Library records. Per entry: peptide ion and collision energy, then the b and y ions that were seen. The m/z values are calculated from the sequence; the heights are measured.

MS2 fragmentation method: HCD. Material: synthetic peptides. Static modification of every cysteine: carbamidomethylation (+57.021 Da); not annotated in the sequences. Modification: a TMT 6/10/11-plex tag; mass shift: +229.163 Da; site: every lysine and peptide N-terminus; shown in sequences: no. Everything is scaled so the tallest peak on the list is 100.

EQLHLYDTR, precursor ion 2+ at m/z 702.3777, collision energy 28
175.119   4 "y1", 276.167   100 "y2",
359.213   5 "b1", 369.211   2 "b4^2+",
391.194   2 "y3", 487.271   4 "b2",
554.257   2 "y4", 564.798   2 "b7^2+",
600.355   5 "b3", 615.322   2 "b8^2+",
667.341   3 "y5", 737.414   7 "b4",
804.400   3 "y6", 850.498   6 "b5",
1013.562   3 "b6", 1045.542   4 "y8",
1128.589   63 "b7"

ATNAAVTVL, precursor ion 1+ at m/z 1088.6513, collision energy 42
231.170   2 "y2", 301.207   51 "b1",
402.255   36 "b2", 516.298   97 "b3",
587.335   100 "b4", 658.372   69 "b5",
757.441   15 "b6", 858.488   4 "b7"

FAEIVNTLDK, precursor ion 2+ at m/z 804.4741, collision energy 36
376.276   100 "y1", 377.239   41 "b1",
448.276   29 "b2", 491.303   24 "y2",
577.318   99 "b3", 604.387   17 "y3",
690.402   61 "b4", 705.434   19 "y4",
789.471   38 "b5", 819.477   36 "y5",
903.514   22 "b6", 918.546   33 "y6",
1004.561   13 "b7", 1031.630   17 "y7",
1117.646   6 "b8", 1160.672   12 "y8",
1231.710   19 "y9", 1232.672   30 "b9"

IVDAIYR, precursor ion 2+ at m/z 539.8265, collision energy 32
175.119   100 "y1", 338.182   7 "y2",
343.254   34 "b1", 442.323   10 "b2",
451.266   2 "y3", 522.303   99 "y4",
557.350   100 "b3", 628.387   46 "b4",
637.330   5 "y5", 736.399   11 "y6",
741.471   33 "b5"

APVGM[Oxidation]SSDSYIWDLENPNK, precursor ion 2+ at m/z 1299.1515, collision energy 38
301.207   56 "b1", 376.276   33 "y1",
398.260   10 "b2", 490.319   6 "y2",
497.328   15 "b3", 554.350   11 "b4",
587.371   100 "y3", 701.414   39 "y4",
788.417   2 "b6", 830.457   13 "y5",
943.541   22 "y6", 990.476   4 "b8",
1058.568   12 "y7", 1077.508   2 "b9",
1240.572   3 "b10", 1244.647   13 "y8",
1353.656   3 "b11", 1357.731   4 "y9",
1520.795   2 "y10", 1722.854   1 "y12"

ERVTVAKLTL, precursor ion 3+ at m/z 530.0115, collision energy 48
132.102   30 "y1", 233.150   61 "y2",
258.161   100 "b2^2+", 307.695   8 "b3^2+",
358.219   37 "b4^2+", 359.213   52 "b1",
407.753   24 "b5^2+", 515.314   27 "b2",
614.382   15 "b3", 615.411   6 "y9^2+",
621.900   11 "b7^2+", 703.492   15 "y4",
715.430   18 "b4", 774.529   23 "y5",
814.498   18 "b5", 873.597   8 "y6",
885.536   61 "b6", 974.645   5 "y7"

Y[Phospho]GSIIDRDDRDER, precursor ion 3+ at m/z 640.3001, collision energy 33
175.119   38 "y1", 288.148   3 "y4^2+",
304.162   100 "y2", 345.662   6 "y5^2+",
403.175   3 "y6^2+", 419.188   7 "y3",
481.226   17 "y7^2+", 530.221   2 "b2",
557.778   3 "b7^2+", 575.290   10 "y4",
595.281   2 "y9^2+", 615.292   25 "b8^2+",
672.805   13 "b9^2+", 690.317   8 "y5",
730.337   6 "b4", 805.344   2 "y6",
808.369   29 "b11^2+", 843.422   2 "b5",
872.891   7 "b12^2+", 958.448   13 "b6",
1229.577   2 "b8"

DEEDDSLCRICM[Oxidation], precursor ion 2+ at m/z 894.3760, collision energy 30
166.053   4 "y1", 326.084   23 "y2",
345.197   47 "b1", 439.168   4 "y3",
474.240   20 "b2", 603.282   18 "b3",
675.296   46 "b9^2+", 718.309   77 "b4",
731.838   24 "b10^2+", 811.853   40 "b11^2+",
833.336   100 "b5", 920.368   27 "b6",
955.416   30 "y7", 1033.452   28 "b7",
1070.443   21 "y8", 1193.483   13 "b8",
1314.512   5 "y10"

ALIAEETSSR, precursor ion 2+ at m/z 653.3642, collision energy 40
175.119   59 "y1", 262.151   13 "y2",
301.207   100 "b1", 349.183   11 "y3",
414.291   92 "b2", 450.231   45 "y4",
527.375   61 "b3", 579.273   28 "y5",
598.413   47 "b4", 708.316   8 "y6",
727.455   45 "b5", 779.353   24 "y7",
856.498   21 "b6", 892.437   17 "y8",
957.545   5 "b7", 1005.521   17 "y9",
1044.578   2 "b8"

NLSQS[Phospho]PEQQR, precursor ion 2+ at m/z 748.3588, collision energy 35
175.119   27 "y1", 303.178   6 "y2",
344.213   32 "b1", 431.236   21 "y3",
457.297   27 "b2", 544.329   18 "b3",
657.331   100 "y5", 672.388   15 "b4"

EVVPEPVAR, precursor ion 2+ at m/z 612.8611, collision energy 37
175.119   45 "y1", 246.156   5 "y2",
359.213   49 "b1", 442.277   89 "y4",
458.281   66 "b2", 557.350   100 "b3",
571.320   2 "y5", 654.402   4 "b4",
668.373   48 "y6", 767.441   19 "y7",
783.445   86 "b5", 866.509   32 "y8",
880.498   2 "b6", 979.566   7 "b7",
1050.603   8 "b8"